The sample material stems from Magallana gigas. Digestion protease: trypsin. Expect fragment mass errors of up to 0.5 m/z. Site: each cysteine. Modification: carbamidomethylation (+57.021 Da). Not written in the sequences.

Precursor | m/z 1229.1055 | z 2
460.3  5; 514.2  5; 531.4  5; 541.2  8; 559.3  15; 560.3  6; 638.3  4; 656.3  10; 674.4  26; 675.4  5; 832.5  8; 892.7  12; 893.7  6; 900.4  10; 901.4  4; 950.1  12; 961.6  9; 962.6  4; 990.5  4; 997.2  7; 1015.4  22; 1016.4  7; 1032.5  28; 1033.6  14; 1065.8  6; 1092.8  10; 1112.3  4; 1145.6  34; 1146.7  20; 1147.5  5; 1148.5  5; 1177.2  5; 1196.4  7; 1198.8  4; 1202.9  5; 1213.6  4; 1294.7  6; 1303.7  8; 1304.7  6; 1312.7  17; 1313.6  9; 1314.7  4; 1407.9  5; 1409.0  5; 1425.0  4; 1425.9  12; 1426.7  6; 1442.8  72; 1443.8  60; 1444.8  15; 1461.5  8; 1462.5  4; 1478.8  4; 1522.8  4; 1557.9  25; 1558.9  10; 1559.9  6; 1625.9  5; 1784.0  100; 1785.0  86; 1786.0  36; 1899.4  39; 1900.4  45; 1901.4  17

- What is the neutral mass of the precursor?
  Using (m/z − 1.00728) × 2, the mass is 2456.196 Da.

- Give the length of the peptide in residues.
  23 residues in total.

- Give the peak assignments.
    832.5 y8
  961.6 y9 +E
  1032.5 y10 +A
  1145.6 y11 +I
  1442.8 y14 +PTV
  1557.9 y15 +D
  1784.0 y17 +PE
  892.7 y17(2+)
  950.1 y18(2+) +D
  1092.8 y20(2+) +WV
  460.3 b4
  559.3 b5 +V
  674.4 b6 +D
  900.4 b8 +PE
  1015.4 b9 +D
  1213.6 b11 +PT
  1312.7 b12 +V
  1625.9 b15 +IAE
  990.5 y19-H2O(2+)
  541.2 b5-H2O
  656.3 b6-H2O
  1294.7 b12-H2O
  1478.8 b14-H2O
  531.4 a5
  560.3 b5 13C
  675.4 b6 13C
  901.4 b8 13C
  962.6 y9 13C
  1016.4 b9 13C
  1033.6 y10 13C
  1146.7 y11 13C
  1313.6 b12 13C
  1443.8 y14 13C
  1558.9 y15 13C
  1785.0 y17 13C

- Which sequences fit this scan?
  GTDWVDPEDPTVIAESELLTAAK
Assignment confidence: 0.99